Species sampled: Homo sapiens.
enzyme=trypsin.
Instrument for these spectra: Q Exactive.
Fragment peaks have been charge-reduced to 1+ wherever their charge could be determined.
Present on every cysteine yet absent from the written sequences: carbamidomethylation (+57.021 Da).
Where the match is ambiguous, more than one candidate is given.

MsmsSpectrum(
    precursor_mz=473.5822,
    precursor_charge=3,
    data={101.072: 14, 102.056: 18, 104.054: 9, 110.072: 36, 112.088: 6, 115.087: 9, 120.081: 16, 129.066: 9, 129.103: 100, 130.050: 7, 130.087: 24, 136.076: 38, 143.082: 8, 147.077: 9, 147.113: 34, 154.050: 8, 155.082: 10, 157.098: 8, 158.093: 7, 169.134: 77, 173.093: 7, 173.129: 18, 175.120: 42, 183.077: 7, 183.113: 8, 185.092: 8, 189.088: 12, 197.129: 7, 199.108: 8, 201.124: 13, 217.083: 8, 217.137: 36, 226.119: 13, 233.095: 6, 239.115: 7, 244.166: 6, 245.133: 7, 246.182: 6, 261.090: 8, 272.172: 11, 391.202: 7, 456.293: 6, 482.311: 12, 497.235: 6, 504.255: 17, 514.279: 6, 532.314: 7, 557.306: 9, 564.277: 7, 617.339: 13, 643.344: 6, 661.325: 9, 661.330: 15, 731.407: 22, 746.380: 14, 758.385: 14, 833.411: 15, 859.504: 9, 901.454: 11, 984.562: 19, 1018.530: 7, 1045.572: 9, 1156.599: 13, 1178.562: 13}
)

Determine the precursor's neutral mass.
First m/z − 1.00728, then × 3: 1417.725 Da.

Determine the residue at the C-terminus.
That is lysine (K).

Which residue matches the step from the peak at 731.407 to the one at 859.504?
Measured gap 128.097 versus residue mass 128.095: a match to lysine (K).

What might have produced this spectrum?
LMEADKAQTGQVK
Chance of being right: 0.99

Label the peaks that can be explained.
147.11 is y1+, 246.18 is y2+, 532.31 is y5+, 731.41 is y7+, 859.50 is y8+, 1045.57 is y10+, 245.13 is b2+, 129.10 is y1-H2O+, 130.09 is y1-NH3+, 643.34 is y6-NH3+, 514.28 is y10-H2O++, 1156.60 is y11-H2O+, 217.14 is a2+, 101.07 is imm Q, 102.06 is imm E, 104.05 is imm M

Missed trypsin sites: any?
1 missed, following K6.